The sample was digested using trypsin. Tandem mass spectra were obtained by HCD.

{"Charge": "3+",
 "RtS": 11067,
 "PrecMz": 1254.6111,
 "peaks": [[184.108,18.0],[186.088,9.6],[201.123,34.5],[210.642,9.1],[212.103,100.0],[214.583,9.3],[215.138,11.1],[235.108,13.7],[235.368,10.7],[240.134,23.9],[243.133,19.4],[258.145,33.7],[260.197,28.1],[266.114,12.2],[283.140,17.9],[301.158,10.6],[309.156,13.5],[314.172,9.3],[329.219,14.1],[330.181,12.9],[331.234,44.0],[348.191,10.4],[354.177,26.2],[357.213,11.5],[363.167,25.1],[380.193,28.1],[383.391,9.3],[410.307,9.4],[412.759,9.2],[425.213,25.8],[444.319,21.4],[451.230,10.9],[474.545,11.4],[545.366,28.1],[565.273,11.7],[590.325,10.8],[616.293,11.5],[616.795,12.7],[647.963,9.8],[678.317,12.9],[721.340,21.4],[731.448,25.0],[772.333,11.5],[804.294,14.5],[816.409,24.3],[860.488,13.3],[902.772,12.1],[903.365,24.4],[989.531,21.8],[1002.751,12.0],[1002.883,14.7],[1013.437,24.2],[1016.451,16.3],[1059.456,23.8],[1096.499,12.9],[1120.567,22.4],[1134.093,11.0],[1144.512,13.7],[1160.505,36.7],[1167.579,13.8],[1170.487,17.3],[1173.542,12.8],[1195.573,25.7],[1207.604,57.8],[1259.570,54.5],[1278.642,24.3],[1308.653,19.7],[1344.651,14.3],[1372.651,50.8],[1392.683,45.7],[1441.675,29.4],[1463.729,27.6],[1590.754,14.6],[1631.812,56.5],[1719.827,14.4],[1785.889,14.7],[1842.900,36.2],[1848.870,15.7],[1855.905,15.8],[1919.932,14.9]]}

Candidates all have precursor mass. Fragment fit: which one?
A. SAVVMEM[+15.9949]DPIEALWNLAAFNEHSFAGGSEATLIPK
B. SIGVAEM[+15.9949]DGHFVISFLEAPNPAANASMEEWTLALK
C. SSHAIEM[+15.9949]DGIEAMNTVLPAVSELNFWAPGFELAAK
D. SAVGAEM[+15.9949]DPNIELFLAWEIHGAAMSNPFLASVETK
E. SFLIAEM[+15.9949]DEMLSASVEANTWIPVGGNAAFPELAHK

Option B. Matches (b and y ions) = 2 for A, 25 for B, 1 for C, 1 for D and 2 for E.

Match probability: 99%
Assignments:
m/z 184.11: internal PN-28
m/z 186.09: internal AN
m/z 201.12: b2
m/z 212.10: internal PN
m/z 215.14: internal TL
m/z 235.11: internal SF
m/z 240.13: b3-18
m/z 243.13: internal LE
m/z 258.15: b3
m/z 260.20: y2
m/z 283.14: internal APN
m/z 309.16: internal PNP
m/z 314.17: internal LEA
m/z 329.22: a4
m/z 330.18: internal ISF-18
m/z 331.23: y3
m/z 348.19: internal ISF
m/z 354.18: internal NPAA
m/z 357.21: b4
m/z 380.19: internal APNP
m/z 425.21: internal PAANA
m/z 444.32: y4
m/z 451.23: internal PNPAA
m/z 545.37: y5
m/z 565.27: internal PNPAAN
m/z 721.34: b14-18^2+
m/z 731.45: y6
m/z 816.41: y15^2+
m/z 860.49: y7
m/z 989.53: y8
m/z 1013.44: b10
m/z 1096.50: b11-64
m/z 1120.57: y9
m/z 1160.51: b11
m/z 1195.57: b12-64
m/z 1207.60: y10
m/z 1259.57: b12
m/z 1278.64: y11
m/z 1308.65: b13-64
m/z 1372.65: b13
m/z 1392.68: y12
m/z 1441.68: b14-18
m/z 1463.73: y13
m/z 1631.81: y15
m/z 1719.83: b16
m/z 1842.90: y17
m/z 1848.87: b17
m/z 1919.93: b18